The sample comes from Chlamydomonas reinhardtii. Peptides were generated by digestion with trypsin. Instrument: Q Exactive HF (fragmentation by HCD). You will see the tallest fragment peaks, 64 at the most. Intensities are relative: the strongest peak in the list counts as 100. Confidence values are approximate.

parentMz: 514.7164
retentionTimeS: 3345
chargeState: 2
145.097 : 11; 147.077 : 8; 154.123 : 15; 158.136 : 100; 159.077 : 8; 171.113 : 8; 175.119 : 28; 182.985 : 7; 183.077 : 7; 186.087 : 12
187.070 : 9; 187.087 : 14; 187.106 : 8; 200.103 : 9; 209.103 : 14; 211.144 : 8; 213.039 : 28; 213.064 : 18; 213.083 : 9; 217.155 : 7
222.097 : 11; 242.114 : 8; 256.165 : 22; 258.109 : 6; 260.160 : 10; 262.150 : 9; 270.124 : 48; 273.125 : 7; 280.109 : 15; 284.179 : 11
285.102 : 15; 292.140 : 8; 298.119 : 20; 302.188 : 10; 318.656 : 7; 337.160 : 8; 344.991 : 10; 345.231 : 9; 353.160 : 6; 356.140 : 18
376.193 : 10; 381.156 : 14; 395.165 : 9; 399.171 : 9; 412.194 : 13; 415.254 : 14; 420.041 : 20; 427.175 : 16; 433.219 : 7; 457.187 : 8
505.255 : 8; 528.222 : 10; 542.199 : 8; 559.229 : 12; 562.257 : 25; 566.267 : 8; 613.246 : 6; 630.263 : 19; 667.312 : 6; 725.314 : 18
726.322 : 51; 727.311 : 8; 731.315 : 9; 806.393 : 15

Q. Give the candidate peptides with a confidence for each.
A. (pyro)-QWTAM(ox)HAQG (0.99)

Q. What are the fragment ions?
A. 186.087: y2-H2O | 187.070: y2-NH3 | 258.109: y3-NH3 | 270.124: a2 | 280.109: b2-H2O | 298.119: b2 | 337.160: internal-HAQ | 356.140: internal-AM(ox)H | 381.156: b3-H2O | 395.165: y4-NH3 | 399.171: b3 | 412.194: y4 | 427.175: internal-AM(ox)HA | 457.187: internal-TAM(ox)H | 542.199: y5-NH3 | 559.229: y5 | 566.267: y6-CH4SO | 613.246: y6-NH3 | 630.263: y6 | 667.312: y7-CH4SO | 731.315: y7

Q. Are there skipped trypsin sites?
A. No missed cleavages.

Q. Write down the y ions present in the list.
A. y4, y5, y6 and y7.